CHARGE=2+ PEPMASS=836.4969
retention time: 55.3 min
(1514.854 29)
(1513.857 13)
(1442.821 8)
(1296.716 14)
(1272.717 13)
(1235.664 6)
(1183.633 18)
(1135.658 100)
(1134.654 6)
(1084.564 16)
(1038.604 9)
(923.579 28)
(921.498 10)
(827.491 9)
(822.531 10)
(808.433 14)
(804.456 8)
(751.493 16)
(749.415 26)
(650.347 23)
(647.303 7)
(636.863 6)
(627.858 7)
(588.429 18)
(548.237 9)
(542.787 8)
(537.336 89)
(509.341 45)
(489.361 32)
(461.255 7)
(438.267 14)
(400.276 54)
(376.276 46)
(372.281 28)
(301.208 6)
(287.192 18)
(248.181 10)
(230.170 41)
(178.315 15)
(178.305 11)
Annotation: 376.276 y_1 +K(tmt), 489.361 y_2 +I, 588.429 y_3 +V, 751.493 y_4 +Y, 822.531 y_5 +A, 923.579 y_6 +T, 1038.604 y_7 +D, 1135.658 y_8 +P, 1272.717 y_9 +H, 636.863 y_9(2+), 287.192 b_1 +(tmt)-G, 400.276 b_2 +L, 537.336 b_3 +H, 749.415 b_5 +PD, 921.498 b_7 +TA, 461.255 b_7(2+), 1084.564 b_8 +Y, 542.787 b_8(2+), 1183.633 b_9 +V, 1296.716 b_10 +I, 627.858 y_9-H2O(2+), 372.281 a_2, 509.341 a_3, 827.491 p-H2O(2+), 548.237 internal PDTAY, 647.303 internal PDTAYV, 230.170 cleaved tag
ID: (tmt)-GLHPDTAYVIK(tmt)
How sure: almost certain
Modified residues: a TMT 6/10/11-plex tag on the N-terminus and a TMT 6/10/11-plex tag on K11 | Theoretical neutral mass: 1670.9761 Da | Mass error: +1.9 ppm | Share of listed intensity explained: 81% | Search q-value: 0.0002

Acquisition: Material from Arabidopsis thaliana was analysed. Seedlings lysed in urea/SDS buffer, FASP digestion, TMT6 labelling, offline pre-fractionation on Ultimate 3000, nano-LC-MS/MS on Orbitrap Fusion Lumos with EASY-nLC; Proteome Discoverer 2.1 and Scaffold Q+. Recorded for this sample: strain: Col-4; material: seedlings; genotype: wild type; medium: half-strength Murashige and Skoog, 1% sucrose, agar; fraction: 5. Digestion of the proteins employed trypsin. MS2 spectra: HCD, acquired on Orbitrap Fusion Lumos.